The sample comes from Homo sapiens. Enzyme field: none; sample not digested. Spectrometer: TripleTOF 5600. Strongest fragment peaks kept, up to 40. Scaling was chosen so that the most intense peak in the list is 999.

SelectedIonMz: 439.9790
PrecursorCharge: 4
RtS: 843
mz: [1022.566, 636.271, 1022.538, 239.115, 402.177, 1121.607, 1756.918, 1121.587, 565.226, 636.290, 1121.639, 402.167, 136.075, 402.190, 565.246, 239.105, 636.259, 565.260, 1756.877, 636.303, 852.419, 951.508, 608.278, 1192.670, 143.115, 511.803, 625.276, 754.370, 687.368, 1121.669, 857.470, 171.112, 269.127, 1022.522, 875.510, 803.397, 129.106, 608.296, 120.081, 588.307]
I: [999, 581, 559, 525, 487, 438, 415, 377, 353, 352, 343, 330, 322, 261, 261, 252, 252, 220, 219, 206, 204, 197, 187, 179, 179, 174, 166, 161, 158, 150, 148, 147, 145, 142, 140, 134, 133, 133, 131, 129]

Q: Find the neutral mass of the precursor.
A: By the relation M = (m/z − 1.00728) × 4, M is 1755.887 Da.

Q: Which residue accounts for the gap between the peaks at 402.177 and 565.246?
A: Measured gap 163.069 versus residue mass 163.063: a match to tyrosine (Y).

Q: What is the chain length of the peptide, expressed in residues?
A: The peptide is 15 residues long.

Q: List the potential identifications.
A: THYYAVAVVKKDTDF - 99%

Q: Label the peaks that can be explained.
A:
120.081 Imm-F
136.075 Imm-Y
143.115 internal AV-CO
171.112 internal AV
239.115 b(2)
402.177 b(3)
565.246 b(4)
588.307 y(11)-NH3++
608.278 a(5)
625.276 y(5)
636.271 b(5)
852.419 y(7)
951.508 y(8)
1022.538 y(9)
1121.607 y(10)
1192.670 y(11)
1756.877 p

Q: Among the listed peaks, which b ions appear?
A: b2, b3, b4 and b5.

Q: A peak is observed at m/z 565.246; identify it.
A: What appears at m/z 565.246 is b(4), namely the first 4 residues (THYY), charge 1+.

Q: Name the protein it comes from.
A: Serotransferrin (TF, Q29443, Bos taurus), residues 111 to 125.